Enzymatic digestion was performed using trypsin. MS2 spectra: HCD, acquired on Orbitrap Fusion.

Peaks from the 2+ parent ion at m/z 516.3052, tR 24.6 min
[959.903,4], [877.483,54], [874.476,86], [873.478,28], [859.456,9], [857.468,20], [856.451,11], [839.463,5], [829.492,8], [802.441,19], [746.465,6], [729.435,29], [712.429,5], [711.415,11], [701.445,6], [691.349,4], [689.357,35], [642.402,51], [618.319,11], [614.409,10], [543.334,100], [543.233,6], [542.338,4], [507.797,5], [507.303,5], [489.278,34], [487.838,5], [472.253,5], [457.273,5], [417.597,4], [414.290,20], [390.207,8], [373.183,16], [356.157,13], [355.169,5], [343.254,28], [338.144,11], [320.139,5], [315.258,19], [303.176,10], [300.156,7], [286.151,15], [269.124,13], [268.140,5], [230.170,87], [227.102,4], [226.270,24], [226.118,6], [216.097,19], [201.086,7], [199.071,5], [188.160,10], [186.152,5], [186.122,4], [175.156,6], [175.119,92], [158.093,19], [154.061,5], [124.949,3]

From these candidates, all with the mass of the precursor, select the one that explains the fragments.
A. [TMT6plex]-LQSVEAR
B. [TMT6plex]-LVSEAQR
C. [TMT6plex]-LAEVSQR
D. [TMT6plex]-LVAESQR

[TMT6plex]-LAEVSQR, option C. Per candidate, the matched b and y ions number 3 for A, 5 for B, 11 for C and 7 for D.

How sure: very high, 99%
Identified fragments: y1-17 (158.093); y1 (175.119); AE internal (201.086); SQ internal (216.097); intact tag (230.170); y2-17 (286.151); AEV internal (300.156); y2 (303.176); a1 (315.258); b1 (343.254); y3-17 (373.183); y3 (390.207); b2 (414.290); y4-17 (472.253); y4 (489.278); parent-18^2 (507.303); parent-17^2 (507.797); b3 (543.334); a4 (614.409); y5 (618.319); b4 (642.402); y6 (689.357); b5 (729.435)